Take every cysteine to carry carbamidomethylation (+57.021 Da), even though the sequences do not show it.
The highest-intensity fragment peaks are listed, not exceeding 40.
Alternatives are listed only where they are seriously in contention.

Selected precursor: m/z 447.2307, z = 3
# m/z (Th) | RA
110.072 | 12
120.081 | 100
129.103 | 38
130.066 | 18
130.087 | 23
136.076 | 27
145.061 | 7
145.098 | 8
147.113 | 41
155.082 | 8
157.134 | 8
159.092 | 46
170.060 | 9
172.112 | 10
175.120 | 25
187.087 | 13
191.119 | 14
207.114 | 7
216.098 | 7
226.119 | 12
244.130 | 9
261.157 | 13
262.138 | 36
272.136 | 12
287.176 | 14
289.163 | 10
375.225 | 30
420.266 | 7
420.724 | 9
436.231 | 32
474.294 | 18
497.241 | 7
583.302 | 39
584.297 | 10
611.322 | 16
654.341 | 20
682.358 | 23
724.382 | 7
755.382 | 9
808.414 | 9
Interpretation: AGNTGIATAFFNR
Assignment confidence: 99%
Chemical formula: C59H90N18O18
Monoisotopic mass: 1338.6680 Da
Mass error: +1.7 ppm
Intensity explained: 37%
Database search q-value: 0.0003
Taxon: Neurospora crassa
Fragment annotation: {"120.081": "imm. F", "175.120": "y1", "226.119": "int. ATA-H2O", "244.130": "int. ATA", "272.136": "y2-NH3", "289.163": "y2", "436.231": "y3", "497.241": "b6-NH3", "583.302": "y4", "654.341": "y5", "755.382": "y6", "808.414": "y7-H2O"}

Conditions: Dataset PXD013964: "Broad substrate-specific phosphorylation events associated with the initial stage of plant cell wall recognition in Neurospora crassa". The analysed material came from Neurospora crassa. Sample details: strain: FGSC 2489; genotype: wild type; medium: Vogel's salts, pre-grown on 2% sucrose; treatment: cellobiose; dose: 0.5%; time: 2 minute. Proteins were digested with trypsin. The instrument used was Q Exactive.